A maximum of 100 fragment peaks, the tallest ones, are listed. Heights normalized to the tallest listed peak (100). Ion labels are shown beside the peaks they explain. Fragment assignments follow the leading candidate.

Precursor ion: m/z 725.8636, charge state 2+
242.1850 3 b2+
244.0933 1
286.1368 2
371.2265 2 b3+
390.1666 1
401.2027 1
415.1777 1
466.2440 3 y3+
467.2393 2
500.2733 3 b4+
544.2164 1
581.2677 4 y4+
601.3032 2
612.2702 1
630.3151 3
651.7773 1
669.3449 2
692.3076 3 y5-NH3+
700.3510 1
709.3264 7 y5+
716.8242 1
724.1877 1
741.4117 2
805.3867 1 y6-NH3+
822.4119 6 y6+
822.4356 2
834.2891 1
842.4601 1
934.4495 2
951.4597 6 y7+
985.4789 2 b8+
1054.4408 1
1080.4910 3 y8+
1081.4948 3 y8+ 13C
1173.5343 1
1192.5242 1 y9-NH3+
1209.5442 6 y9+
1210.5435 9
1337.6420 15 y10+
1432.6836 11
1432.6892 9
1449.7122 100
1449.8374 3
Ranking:
  LKEEELQDYQR	0.99
PTMs: none; Monoisotopic mass: 1449.7100 Da; Intensity explained: 29%; Bond coverage: 8 of 10; Taxon: Mus musculus; Measured neutral mass: 1449.713 Da; Residues the ladder does not order: Y9-R11

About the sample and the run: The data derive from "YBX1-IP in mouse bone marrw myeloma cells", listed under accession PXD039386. Organism: Mus musculus. Sample details: material: bone marrow myeloma cells; treatment: immunoprecipitation with anti-YBX1 antibody; extract: YBX1 immunoprecipitate, in-gel trypsin digest. The protein sample was treated with trypsin for digestion. MS2 spectra: CID, acquired on Q Exactive HF.